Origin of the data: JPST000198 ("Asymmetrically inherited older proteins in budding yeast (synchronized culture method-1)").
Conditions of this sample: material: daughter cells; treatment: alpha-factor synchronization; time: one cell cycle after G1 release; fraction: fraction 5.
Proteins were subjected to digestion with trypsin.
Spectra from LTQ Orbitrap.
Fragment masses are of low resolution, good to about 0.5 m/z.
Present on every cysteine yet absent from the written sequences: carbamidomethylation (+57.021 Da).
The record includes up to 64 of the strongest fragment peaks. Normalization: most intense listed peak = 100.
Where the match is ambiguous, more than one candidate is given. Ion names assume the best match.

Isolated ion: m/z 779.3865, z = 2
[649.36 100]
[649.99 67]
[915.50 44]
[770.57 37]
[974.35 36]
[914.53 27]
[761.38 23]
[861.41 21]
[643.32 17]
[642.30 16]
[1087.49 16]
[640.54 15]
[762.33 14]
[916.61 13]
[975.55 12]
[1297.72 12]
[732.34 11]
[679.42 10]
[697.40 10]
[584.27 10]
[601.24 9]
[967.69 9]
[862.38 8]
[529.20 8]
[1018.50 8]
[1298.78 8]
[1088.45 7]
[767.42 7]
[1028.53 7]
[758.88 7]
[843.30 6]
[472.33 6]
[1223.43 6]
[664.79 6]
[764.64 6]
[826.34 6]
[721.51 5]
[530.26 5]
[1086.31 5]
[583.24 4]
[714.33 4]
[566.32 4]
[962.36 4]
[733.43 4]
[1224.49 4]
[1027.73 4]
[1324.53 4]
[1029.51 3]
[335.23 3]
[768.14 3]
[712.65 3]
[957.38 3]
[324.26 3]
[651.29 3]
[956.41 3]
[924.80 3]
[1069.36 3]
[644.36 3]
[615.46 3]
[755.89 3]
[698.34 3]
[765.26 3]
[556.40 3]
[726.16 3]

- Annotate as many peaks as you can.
  335.23 -> y3 +TSK, 472.33 -> y4 +H, 601.24 -> y5 +E, 732.34 -> y6 +M, 861.41 -> y7 +E, 974.35 -> y8 +L, 1087.49 -> y9 +L, 1297.72 -> y11 +PL, 649.36 -> y11^2, 584.27 -> b5, 697.40 -> b6 +L, 826.34 -> b7 +E, 1223.43 -> b10 +MEH, 1324.53 -> b11 +T, 583.24 -> y5-H2O, 714.33 -> y6-H2O, 843.30 -> y7-H2O, 956.41 -> y8-H2O, 640.54 -> y11-H2O^2, 566.32 -> b5-H2O, 679.42 -> b6-H2O, 556.40 -> a5, 770.57 -> precursor-H2O^2, 698.34 -> b6+i, 733.43 -> y6+i, 862.38 -> y7+i, 975.55 -> y8+i, 1088.45 -> y9+i, 1224.49 -> b10+i, 1298.78 -> y11+i

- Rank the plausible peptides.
  MEPLLLEMEHTSK
Confidence: 99%

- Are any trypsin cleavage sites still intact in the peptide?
  None were missed.

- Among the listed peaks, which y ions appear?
  y3, y4, y5, y6, y7, y8, y9 and y11.

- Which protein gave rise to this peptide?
  Putative 6-phosphofructo-2-kinase/fructose-2,6-bisphosphatase YLR345W (YLR345W, Q06137), residues 440 to 452.